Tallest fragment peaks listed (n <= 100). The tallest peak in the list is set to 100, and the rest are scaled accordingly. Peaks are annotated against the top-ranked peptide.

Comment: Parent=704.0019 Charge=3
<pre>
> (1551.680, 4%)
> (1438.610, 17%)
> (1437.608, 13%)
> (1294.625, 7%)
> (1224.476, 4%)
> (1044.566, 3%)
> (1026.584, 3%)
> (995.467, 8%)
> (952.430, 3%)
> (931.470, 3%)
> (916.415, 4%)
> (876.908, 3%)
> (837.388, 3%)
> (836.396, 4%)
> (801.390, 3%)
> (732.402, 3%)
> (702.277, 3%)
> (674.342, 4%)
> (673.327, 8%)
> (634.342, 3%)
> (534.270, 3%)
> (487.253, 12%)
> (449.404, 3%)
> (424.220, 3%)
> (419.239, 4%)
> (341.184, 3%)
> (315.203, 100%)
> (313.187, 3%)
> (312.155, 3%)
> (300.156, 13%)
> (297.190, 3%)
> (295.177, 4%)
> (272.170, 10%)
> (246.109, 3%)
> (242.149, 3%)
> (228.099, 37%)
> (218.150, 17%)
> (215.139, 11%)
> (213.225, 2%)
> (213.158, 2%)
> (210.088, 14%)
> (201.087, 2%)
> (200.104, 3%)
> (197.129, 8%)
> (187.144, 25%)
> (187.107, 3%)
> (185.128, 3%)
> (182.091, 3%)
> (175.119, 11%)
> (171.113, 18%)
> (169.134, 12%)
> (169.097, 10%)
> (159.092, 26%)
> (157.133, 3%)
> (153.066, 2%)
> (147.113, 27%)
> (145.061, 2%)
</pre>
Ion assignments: y1 (147.113); y2 (218.150); y3 (315.203); y5 (487.253); y6 (673.327); y7 (836.396); b2 (145.061); b3 (246.109); y3-H2O (297.190); b3-H2O (228.099); b4-H2O (341.184); internal-PA (169.097); internal-TL-CO (187.144); internal-TL-H2O (197.129); internal-TL (215.139); imm(W) (159.092)
Sequences that fit:
1. GSTLTLERWDDYWGDPAK 0.99
Elemental formula: C95H136N24O31; Monoisotopic mass: 2108.9803 Da; Explained intensity: 58%; Bond coverage: 8 of 17; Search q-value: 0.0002; Observed mass: 2108.984 Da; Order not shown by the fragments: G1-S2, L4-D11, G14-D15

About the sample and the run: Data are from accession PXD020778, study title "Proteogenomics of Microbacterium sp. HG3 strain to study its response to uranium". organism=Microbacterium sp. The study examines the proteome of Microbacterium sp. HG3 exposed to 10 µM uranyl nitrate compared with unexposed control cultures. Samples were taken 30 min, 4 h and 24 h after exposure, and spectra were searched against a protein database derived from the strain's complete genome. Conditions of this sample: strain: HG3. Protease: trypsin. Tandem mass spectra were obtained on Q Exactive HF.